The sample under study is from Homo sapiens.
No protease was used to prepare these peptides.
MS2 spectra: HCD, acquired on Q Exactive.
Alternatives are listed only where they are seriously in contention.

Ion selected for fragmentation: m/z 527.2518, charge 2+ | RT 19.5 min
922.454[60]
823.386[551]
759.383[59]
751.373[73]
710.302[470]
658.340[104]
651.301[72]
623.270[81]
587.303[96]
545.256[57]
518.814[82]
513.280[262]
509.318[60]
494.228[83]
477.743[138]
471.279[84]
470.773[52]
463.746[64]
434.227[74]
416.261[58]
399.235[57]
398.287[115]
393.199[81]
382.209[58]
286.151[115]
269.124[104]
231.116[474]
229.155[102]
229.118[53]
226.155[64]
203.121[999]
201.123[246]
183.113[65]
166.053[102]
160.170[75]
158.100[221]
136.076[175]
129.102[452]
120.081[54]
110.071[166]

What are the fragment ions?
y1 166.053, int. IS-H2O 183.113, int. IS 201.123, a2 203.121, b2 231.116, y4 494.228, y5 623.270, y6 710.302, y7-CH4SO 759.383, y7 823.386, y8 922.454

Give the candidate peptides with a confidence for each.
MVISEKEAM[Oxidation] [very strong, 99%]

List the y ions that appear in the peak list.
y1, y4, y5, y6, y7 and y8.

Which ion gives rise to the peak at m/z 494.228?
At m/z 494.228 the ion is y4, which denotes the last 4 residues (KEAM), charge 1+.